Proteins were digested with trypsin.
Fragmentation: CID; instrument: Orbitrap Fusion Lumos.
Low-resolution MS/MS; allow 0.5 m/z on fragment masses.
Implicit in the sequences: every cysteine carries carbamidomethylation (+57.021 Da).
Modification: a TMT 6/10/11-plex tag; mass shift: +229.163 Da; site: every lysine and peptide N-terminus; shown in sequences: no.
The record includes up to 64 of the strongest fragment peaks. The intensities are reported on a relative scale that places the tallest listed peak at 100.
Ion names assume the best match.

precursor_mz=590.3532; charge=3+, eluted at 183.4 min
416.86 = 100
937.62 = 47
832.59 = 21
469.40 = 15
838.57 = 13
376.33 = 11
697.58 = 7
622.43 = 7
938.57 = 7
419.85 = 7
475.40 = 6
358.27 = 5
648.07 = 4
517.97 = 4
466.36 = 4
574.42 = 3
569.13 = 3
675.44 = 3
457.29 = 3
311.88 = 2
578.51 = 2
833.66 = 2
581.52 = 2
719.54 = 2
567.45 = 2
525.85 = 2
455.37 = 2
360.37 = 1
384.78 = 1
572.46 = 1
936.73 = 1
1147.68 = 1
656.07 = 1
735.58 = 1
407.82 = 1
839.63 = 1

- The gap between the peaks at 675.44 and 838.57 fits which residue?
  The match is tyrosine (Y): gap 163.13, residue mass 163.06.

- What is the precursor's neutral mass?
  1768.038 Da, obtained as 3 × (m/z − 1.00728).

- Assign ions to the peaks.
  311.88 is y3 2+ | 376.33 is y1 | 416.86 is y5 2+ | 419.85 is b5 2+ | 466.36 is y6 2+ | 469.40 is b6 2+ | 475.40 is y2 | 517.97 is b7 2+ | 574.42 is b8 2+ | 622.43 is y3 | 648.07 is b9 2+ | 675.44 is b4 | 832.59 is y5 | 833.66 is y5 iso1 | 838.57 is b5 | 839.63 is b5 iso1 | 937.62 is b6 | 938.57 is b6 iso1 | 1147.68 is b8

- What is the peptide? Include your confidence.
  QFLGYVPIM(+15.99)VK (99%)

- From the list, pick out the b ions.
  b4, b5, b6, b7, b8 and b9.

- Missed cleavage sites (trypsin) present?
  Zero missed sites.

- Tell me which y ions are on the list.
  y1, y2, y3, y5 and y6.